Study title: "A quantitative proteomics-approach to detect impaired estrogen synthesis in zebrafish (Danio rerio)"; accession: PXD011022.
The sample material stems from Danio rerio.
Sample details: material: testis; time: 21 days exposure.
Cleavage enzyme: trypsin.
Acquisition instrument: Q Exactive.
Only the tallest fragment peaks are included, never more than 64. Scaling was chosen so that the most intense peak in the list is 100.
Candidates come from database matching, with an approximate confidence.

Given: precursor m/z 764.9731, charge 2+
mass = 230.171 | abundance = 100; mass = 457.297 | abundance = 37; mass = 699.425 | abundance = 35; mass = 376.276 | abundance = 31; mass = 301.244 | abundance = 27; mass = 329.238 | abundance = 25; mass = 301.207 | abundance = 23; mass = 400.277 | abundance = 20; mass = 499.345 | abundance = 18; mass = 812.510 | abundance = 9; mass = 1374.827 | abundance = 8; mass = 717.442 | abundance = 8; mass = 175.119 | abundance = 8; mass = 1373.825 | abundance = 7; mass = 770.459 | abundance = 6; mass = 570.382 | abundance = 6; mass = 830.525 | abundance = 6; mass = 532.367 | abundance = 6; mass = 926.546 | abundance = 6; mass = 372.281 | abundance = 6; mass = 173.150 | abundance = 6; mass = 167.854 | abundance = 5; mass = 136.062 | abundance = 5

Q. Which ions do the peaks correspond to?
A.
  230.171 cleaved tag
  301.244 a(1)+
  329.238 b(1)+
  376.276 y(1)+
  457.297 b(2)+
  570.382 b(3)+
  699.425 b(4)+
  717.442 y(4)+
  812.510 b(5)+
  830.525 y(5)+
  926.546 b(6)+

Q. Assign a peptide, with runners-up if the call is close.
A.
#1 [TMT6plex]-VQLELNQVK[TMT6plex], very high, 99%

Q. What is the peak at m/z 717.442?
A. m/z 717.442, ion y(4)+, the last 4 residues (NQVK), charge 1+.

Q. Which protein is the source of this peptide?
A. Myosin heavy chain, fast skeletal muscle (zgc:66156, A0AB32TF38), residues 1564 to 1572; number of other genes with the same peptide: 10.

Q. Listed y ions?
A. y1, y4 and y5.

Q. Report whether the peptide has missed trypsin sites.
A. None present.